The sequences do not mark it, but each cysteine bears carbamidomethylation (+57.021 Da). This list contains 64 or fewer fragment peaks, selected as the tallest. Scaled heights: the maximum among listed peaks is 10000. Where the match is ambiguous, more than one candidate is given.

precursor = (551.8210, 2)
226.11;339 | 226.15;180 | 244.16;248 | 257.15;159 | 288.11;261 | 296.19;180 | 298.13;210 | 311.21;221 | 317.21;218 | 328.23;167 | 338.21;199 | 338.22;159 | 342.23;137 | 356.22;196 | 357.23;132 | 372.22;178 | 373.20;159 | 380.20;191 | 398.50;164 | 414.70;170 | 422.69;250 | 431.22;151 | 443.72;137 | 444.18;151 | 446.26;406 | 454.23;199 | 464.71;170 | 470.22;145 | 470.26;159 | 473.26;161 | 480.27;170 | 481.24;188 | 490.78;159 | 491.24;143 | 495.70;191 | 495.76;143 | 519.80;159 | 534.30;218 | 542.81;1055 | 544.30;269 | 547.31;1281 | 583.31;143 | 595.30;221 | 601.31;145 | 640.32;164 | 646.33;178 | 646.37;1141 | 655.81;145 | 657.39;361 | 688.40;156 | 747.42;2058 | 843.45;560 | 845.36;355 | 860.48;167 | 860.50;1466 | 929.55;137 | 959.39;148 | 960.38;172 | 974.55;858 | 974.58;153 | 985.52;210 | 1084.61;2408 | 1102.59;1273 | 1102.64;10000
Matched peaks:
y3 +GLK	317.21
y4 +E	446.26
y5 +T	547.31
y6 +V	646.37
y7 +T	747.42
y8 +I	860.50
y9 +N	974.55
b3 +KNI	356.22
b6 +TVT	657.39
b8 +EG	843.45
b2-NH3	226.11
b3-H2O	338.21
b9-NH3^2	470.26
a3	328.23
prec-H2O^2	542.81
prec	1102.64
Top candidate: KNITVTEGLK [99%]
Elemental formula: C48H87N13O16; Precursor mass error: -10.8 ppm; Backbone bonds with an ion: 8 of 9; Observed mass: 1101.627 Da; Termini: one end was not made by the enzyme; Order not shown by the fragments: L9-K10

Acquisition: The proteins had been digested by trypsin.